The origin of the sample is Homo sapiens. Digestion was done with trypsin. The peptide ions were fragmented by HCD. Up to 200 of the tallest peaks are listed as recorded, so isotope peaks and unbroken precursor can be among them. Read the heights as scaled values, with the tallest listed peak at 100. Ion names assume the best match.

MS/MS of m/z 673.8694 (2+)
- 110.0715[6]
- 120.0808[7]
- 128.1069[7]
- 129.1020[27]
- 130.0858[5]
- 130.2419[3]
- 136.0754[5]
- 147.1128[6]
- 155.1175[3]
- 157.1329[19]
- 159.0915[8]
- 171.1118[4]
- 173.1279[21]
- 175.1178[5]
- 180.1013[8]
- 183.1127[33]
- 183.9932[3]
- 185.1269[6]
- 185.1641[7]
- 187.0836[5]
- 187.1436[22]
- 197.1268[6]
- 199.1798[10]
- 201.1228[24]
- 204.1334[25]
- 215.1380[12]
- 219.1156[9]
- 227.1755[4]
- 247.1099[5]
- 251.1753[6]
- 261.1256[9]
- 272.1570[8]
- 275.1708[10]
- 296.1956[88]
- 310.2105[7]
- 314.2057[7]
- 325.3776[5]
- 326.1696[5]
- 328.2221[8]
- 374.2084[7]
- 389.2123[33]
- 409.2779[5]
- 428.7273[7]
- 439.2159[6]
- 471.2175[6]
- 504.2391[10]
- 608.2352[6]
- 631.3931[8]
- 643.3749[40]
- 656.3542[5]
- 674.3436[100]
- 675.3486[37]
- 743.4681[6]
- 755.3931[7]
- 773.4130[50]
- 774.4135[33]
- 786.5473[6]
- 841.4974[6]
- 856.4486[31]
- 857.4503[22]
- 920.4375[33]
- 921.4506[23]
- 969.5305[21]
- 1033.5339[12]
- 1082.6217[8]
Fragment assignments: 147.1128 is y1 +K; 204.1334 is y2 +G; 275.1708 is y3 +A; 389.2123 is y4 +N; 504.2391 is y5 +D; 773.4130 is y8 +VGL; 1033.5339 is y10 +LM(+15.99); 201.1228 is b2 +VT; 314.2057 is b3 +L; 129.1020 is y1-H2O; 130.0858 is y1-NH3; 856.4486 is y9-CH4SO; 969.5305 is y10-CH4SO; 1082.6217 is y11-CH4SO; 183.1127 is b2-H2O; 296.1956 is b3-H2O; 409.2779 is b4-H2O; 173.1279 is a2; 171.1118 is internal-GL; 187.1436 is internal-TL-CO; 197.1268 is internal-TL-H2O; 199.1798 is internal-LL-CO; 215.1380 is internal-TL; 219.1156 is internal-M(+15.99)V-CO; 227.1755 is internal-LL; 247.1099 is internal-M(+15.99)V; 261.1256 is internal-LM(+15.99); 310.2105 is internal-TLL-H2O; 328.2221 is internal-TLL; 374.2084 is internal-LLM(+15.99); 774.4135 is y8 iso1; 857.4503 is y9-CH4SO iso1
Rank 1: VTLLM(+15.99)VGLDNAGK
Est. probability: 0.99
Precursor mass error: -2.4 ppm
Intensity explained: 58%
From protein: ADP-ribosylation factor-like protein 13B (ARL13B, Q3SXY8)
Organism: Homo sapiens
Observed mass: 1345.724 Da
Order not fixed by the main ion series: V1-T2, L4-M5, V6-L8